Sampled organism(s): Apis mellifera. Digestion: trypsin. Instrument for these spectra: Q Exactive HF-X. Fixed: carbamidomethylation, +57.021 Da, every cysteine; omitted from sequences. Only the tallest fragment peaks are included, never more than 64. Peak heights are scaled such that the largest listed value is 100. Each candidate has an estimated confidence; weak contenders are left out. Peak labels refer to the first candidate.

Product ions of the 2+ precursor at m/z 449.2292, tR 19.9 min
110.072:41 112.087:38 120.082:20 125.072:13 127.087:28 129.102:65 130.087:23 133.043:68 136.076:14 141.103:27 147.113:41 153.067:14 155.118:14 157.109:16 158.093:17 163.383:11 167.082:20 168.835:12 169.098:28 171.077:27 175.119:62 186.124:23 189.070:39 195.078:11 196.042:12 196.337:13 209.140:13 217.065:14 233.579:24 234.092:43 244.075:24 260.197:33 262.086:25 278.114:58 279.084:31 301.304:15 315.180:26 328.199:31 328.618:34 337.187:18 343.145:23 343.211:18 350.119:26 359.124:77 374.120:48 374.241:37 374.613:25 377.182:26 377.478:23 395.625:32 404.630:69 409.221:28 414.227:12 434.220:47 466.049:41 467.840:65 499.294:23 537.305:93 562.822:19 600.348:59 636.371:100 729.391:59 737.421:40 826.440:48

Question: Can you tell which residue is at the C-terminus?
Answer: Lysine, K.

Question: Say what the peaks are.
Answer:
129.102 y1-H2O
130.087 y1-NH3
133.043 a1
136.076 Imm-Y
147.113 y1
234.092 a2
244.075 b2-H2O
260.197 y2
262.086 b2
343.145 b3-H2O
374.241 y3
377.182 internal VYN
537.305 y4
636.371 y5
737.421 y6

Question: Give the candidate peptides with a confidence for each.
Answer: CTVYNIK
Conf.: 99%
Close rivals: -

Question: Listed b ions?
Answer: b2.

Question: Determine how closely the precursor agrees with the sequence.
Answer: The m/z should be 449.2286 in theory, so the error is +1.4 ppm.

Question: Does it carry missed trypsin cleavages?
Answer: Missed cleavages: none.

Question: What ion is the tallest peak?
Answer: Assignment for m/z 636.371: y5, i.e. the last 5 residues (VYNIK), charge 1+.